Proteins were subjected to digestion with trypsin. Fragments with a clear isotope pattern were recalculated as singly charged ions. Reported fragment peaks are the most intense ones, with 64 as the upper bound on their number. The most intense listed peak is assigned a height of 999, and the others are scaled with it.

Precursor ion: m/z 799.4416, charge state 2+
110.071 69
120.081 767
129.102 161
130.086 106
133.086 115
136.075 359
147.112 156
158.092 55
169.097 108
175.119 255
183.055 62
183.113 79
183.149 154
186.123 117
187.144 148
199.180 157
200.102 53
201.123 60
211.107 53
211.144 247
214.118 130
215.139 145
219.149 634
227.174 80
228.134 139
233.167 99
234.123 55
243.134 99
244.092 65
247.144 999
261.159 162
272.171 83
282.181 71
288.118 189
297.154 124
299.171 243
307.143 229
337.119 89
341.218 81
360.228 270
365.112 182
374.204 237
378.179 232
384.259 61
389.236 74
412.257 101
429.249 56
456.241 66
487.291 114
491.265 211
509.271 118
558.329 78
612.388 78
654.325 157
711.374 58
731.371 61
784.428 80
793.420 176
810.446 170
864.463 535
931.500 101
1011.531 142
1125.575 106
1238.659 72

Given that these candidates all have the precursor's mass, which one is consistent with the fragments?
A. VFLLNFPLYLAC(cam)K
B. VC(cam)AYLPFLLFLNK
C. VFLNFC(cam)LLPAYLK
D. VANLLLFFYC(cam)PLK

A, VFLLNFPLYLAC(cam)K. The number of matched b and y ions is 11 for A, 2 for B, 4 for C and 1 for D.

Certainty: 99%
Marked peaks: 120.081 Imm-F, 129.102 y1-18, 130.086 y1-17, 136.075 Imm-Y, 147.112 y1, 183.149 PL-28 internal, 199.180 LL-28 internal, 211.144 PL internal, 219.149 a2, 227.174 LL internal, 228.134 LN internal, 247.144 b2, 261.159 FL internal, 307.143 y2, 341.218 LLN internal, 360.228 b3, 374.204 PLY internal, 378.179 y3, 487.291 PLYL internal, 491.265 y4, 558.329 PLYLA internal, 654.325 y5, 864.463 y7, 1011.531 y8, 1125.575 y9, 1238.659 y10